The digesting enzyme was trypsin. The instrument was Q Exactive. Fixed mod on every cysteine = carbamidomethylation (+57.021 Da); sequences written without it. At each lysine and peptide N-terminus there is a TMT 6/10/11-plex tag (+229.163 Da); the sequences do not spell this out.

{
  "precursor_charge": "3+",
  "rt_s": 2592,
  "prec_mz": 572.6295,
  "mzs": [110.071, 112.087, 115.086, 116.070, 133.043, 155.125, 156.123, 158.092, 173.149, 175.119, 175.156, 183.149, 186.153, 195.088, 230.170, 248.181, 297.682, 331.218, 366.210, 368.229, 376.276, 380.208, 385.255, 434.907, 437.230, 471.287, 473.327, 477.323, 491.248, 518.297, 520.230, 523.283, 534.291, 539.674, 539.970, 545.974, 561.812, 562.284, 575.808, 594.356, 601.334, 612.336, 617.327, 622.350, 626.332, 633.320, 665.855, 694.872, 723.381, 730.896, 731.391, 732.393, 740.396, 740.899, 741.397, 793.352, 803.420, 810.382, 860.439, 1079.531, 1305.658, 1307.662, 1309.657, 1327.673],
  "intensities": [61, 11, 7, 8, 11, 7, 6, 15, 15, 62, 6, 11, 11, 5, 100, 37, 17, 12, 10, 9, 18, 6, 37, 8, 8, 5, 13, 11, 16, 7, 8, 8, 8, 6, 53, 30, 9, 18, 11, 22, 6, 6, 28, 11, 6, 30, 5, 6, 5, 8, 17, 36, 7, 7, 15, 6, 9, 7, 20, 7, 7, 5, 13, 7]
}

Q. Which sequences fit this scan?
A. TCAACKT[Phospho]PIR [high]

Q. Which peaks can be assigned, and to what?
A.
ion	m/z
y1+	175.119
y3+	385.255
b1+	331.218
b2+	491.248
b3+	562.284
b4+	633.320
b5+	793.352
b6++	575.808
y1-NH3+	158.092
y3-NH3+	368.229
b7-H3PO4++	617.327
b8-H3PO4++	665.855
a3+	534.291
p-H3PO4+++	539.970
immonium R-NH3	112.087
immonium C(cam)	133.043
intact tag	230.170

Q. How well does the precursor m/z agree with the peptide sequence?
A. With a calculated m/z of 572.6295, the error comes to +0.1 ppm.

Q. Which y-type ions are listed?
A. y1 and y3.

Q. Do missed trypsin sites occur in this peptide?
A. Missed after K6; count 1.

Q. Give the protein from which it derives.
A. PDZ and LIM domain protein 7 (PDLIM7, Q9NR12), residues 366 to 375.